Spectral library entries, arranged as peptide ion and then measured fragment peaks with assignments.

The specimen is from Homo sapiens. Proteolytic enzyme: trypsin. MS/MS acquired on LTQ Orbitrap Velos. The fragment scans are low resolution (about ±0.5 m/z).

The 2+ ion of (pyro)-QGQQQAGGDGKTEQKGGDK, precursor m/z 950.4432
368.11 5
376.12 14 y4
425.22 12 b4
442.36 5
553.16 8 b5
554.29 13
614.18 9 y6-H2O
615.26 6
624.29 24 b6
625.30 16
638.78 5 y13++
730.29 8
794.14 9
819.87 5 b17++
836.13 5 b9-NH3
844.55 8
862.49 8 y8
868.41 12
869.27 23
877.66 100 b18++
886.65 18
887.94 6
901.37 8
919.42 12
932.66 53
933.60 19
941.57 17 precursor-H2O++
1029.84 5
1047.47 35 y10
1048.59 14 y10 isotope
1049.70 6
1077.10 6
1078.53 5
1096.52 5
1201.70 6 y12-H2O
1219.47 7 y12
1276.51 10 y13
1347.52 5 y14
1506.65 6 b15-H2O
1524.74 16 b15
Certainty: high